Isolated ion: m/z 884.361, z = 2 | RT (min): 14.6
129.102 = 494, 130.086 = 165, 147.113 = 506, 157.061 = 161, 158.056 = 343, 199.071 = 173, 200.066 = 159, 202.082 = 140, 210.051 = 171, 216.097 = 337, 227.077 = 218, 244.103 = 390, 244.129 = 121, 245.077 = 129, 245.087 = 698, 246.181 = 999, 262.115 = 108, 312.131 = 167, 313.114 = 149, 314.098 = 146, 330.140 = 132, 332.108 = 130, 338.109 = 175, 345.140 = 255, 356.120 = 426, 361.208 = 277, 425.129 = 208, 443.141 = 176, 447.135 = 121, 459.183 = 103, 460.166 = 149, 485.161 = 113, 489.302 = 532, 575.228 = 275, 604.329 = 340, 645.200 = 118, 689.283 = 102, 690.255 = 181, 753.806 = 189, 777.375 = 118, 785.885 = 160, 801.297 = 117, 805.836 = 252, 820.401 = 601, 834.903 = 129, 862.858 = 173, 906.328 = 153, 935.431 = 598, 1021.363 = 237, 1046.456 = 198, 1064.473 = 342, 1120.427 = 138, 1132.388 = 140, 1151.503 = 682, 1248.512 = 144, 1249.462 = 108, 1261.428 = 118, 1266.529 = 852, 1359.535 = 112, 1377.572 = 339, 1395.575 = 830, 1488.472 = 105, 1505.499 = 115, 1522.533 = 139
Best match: [+43.0058]-NSQEDSEDSEDKDVK
Est. probability: 0.99
Formula: C67H106N20O36
Explained intensity: 71%
Bond coverage: 13 of 14
Protein's organism: Homo sapiens
Observed mass: 1766.707 Da
Order not fixed by the main ion series: S9-E10
Fragment matches: y1 147.113, y2 246.181, y3 361.208, y4 489.302, y5 604.329, y7 820.401, y8 935.431, y9 1064.473, y10 1151.503, y11 1266.529, y12 1395.575, y14 2+ 805.836, b1 158.056, b2 245.087, b13 1522.533, y1-H2O 129.102, y1-NH3 130.086, y9-H2O 1046.456, y11-H2O 1248.512, y12-H2O 1377.572, y12-H2O 2+ 689.283, y13-NH3 2+ 753.806, b2-H2O 227.077, b3-NH3 356.120, b4-NH3 485.161, b13-NH3 1505.499, int SQ 216.097, int DK 244.129, int ED 245.077, int EDS-H2O 314.098, int EDS 332.108, int SQE 345.140, int DSED 447.135, int SQED 460.166

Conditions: The sample material stems from Homo sapiens. Proteins were proteolysed with trypsin. Fragmentation mode: HCD.